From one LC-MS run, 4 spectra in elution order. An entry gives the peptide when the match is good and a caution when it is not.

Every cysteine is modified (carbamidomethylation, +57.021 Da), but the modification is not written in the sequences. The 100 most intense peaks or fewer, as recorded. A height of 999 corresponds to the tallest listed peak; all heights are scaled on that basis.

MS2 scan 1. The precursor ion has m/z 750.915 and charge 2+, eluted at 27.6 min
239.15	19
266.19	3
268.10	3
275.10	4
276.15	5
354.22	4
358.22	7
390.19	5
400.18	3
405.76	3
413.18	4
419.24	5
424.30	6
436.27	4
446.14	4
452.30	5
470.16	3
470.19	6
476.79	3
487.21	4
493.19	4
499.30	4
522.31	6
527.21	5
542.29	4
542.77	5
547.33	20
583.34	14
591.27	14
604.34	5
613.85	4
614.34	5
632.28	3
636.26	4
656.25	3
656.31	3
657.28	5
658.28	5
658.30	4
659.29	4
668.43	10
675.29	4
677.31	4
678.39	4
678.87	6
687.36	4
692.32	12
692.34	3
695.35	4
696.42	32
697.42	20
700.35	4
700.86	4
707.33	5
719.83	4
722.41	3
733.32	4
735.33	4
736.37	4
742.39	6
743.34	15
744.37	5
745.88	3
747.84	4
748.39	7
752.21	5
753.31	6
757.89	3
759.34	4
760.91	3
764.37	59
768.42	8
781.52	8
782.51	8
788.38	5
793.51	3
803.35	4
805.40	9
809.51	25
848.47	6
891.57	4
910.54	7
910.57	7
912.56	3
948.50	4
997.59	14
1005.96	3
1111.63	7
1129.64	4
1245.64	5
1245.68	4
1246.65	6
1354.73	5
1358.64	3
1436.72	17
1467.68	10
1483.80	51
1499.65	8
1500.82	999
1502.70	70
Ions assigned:
1500.82 precursor
696.42 b6
809.51 b7
697.42 b6 13C
239.15 b2-NH3
583.34 b5
591.27 y5
997.59 b9
692.32 y6
805.40 y7
1111.63 b10
424.30 a4
742.39 precursor-NH3^2+
1246.65 y11 13C
604.34 b11-H2O^2+
1245.64 y11
788.38 y7-NH3
390.19 y3
452.30 b4
487.21 y4-NH3
675.29 y6-NH3
Top hit: VRPVMIITSNNEK (confidence 0.90)
Calculated mass: 1499.8130 Da
Cleavages seen: 8 of 12
Protein: ATP-dependent protease subunit (CCNA_01522, A0A0H3C7K1)
Residues whose order the peaks leave open: V1-R2, P3-V4, N11-K13

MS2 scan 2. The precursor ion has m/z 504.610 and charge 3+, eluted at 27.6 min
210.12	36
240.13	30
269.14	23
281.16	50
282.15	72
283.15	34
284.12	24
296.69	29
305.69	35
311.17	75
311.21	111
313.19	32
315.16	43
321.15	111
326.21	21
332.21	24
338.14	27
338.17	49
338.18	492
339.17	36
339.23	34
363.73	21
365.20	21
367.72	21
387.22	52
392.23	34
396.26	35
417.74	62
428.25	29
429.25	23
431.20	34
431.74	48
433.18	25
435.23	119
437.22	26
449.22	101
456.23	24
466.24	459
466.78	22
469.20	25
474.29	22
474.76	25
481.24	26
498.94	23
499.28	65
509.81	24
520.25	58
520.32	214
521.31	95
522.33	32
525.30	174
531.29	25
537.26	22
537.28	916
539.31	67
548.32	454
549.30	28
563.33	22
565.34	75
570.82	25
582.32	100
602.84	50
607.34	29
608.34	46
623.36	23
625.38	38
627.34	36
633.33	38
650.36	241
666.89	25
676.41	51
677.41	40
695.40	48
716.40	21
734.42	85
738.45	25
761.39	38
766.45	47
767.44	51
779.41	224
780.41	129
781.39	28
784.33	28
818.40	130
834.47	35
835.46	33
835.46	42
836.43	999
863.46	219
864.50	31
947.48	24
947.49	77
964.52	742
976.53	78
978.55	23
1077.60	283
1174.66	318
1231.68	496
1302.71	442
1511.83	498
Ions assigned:
964.52 y9
1511.83 precursor
548.32 b5
1077.60 y10
520.32 a5
435.23 b4
565.34 y5
539.31 y10^2+
835.46 y8
947.48 b9
498.94 precursor-NH3^3+
Top hit: AYLSIENVGVTFAK (confidence 0.70)

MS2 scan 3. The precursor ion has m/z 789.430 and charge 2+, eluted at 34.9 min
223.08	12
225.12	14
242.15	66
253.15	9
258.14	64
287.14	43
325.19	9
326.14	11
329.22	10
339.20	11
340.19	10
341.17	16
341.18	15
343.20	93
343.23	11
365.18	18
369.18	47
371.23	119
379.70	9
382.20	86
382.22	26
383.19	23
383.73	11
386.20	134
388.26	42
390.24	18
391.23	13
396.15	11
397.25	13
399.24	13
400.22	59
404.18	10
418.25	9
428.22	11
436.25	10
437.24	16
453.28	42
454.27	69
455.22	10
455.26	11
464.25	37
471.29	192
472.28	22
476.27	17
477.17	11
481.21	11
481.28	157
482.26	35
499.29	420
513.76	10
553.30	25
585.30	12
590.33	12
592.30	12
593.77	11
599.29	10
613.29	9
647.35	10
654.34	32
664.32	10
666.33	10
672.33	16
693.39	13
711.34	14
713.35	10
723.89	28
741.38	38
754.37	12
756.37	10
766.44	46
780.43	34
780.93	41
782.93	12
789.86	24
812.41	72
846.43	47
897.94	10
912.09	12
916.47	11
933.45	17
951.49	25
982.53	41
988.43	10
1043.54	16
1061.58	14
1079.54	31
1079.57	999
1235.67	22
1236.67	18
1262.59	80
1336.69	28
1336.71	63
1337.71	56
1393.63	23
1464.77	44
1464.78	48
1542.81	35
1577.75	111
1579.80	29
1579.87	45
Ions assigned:
1079.57 y11
499.29 b5
471.29 a5
481.28 b5-H2O
386.20 QTGV internal
343.20 b3
382.20 b4-H2O
812.41 y8
242.15 b2
258.14 TGV internal
1336.71 y14
400.22 b4
1337.71 y14 13C
766.44 b8
1464.77 y15
287.14 QTG internal
780.93 precursor-NH3^2+
982.53 y10
741.38 y7
482.26 b5-NH3
780.43 precursor-H2O^2+
654.34 y6
723.89 y15-H2O^2+
553.30 y5
383.19 b4-NH3
1235.67 y13
1236.67 y13 13C
390.24 y4
225.12 b2-NH3
339.20 PGLA internal
325.19 b3-H2O
Top hit: LQTGVPGLASTYGVSK (confidence 0.99)
Calculated mass: 1576.8461 Da
Cleavages seen: 11 of 15
Protein: D-mannonate dehydratase CC0532 (CC_0532, Q9AAR4)
Residues whose order the peaks leave open: G7-L8, G13-K16

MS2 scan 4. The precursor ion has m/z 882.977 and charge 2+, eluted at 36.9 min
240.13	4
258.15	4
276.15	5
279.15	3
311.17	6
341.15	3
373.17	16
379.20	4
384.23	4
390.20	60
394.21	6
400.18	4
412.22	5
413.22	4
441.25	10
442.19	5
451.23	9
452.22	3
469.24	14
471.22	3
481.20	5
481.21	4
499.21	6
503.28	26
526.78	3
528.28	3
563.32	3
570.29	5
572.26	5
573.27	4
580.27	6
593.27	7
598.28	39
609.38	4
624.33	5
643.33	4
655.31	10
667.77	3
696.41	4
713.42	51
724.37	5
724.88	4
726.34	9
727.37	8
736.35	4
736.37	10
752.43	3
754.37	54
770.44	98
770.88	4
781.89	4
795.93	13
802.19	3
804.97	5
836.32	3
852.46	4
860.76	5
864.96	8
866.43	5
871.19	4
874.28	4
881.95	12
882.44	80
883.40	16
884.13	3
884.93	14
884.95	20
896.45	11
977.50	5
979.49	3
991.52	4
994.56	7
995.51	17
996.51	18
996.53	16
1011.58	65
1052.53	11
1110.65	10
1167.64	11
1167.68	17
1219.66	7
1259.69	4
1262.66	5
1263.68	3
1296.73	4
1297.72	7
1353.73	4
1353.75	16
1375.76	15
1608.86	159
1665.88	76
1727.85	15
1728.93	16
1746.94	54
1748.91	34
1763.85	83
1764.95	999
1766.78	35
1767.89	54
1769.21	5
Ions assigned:
1764.95 precursor
1608.86 y16
770.44 y7
1665.88 y17
1011.58 y9
390.20 y3
754.37 b9
713.42 y6
598.28 b7
503.28 y4
996.51 b11 13C
1167.68 y11
995.51 b11
1353.75 y13
373.17 y3-NH3
1375.76 b15
469.24 b6
795.93 y16-H2O^2+
1052.53 b12
655.31 b8
1110.65 y10
736.37 b9-H2O
441.25 a6
451.23 b6-H2O
994.56 y9-NH3
394.21 b5-H2O
580.27 b7-H2O
311.17 b4
442.19 PGTGE internal
412.22 b5
977.50 b11-H2O
570.29 a7
276.15 y2
1262.66 b14
1296.73 y12
258.15 y2-H2O
752.43 y7-H2O
Top hit: VGPGTGEGVQIGPLINEK (confidence 0.99)
Calculated mass: 1763.9418 Da
Cleavages seen: 13 of 17
Protein: Succinic semialdehyde dehydrogenase (CCNA_03242, A0A0H3CEE2)
Residues whose order the peaks leave open: P3-G4, Q10-I11, P13-L14, E17-K18

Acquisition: organism=Caulobacter vibrioides NA1000. Sample details: strain: NA1000; material: whole cells. Proteolytic enzyme: trypsin. Spectra from timsTOF Pro.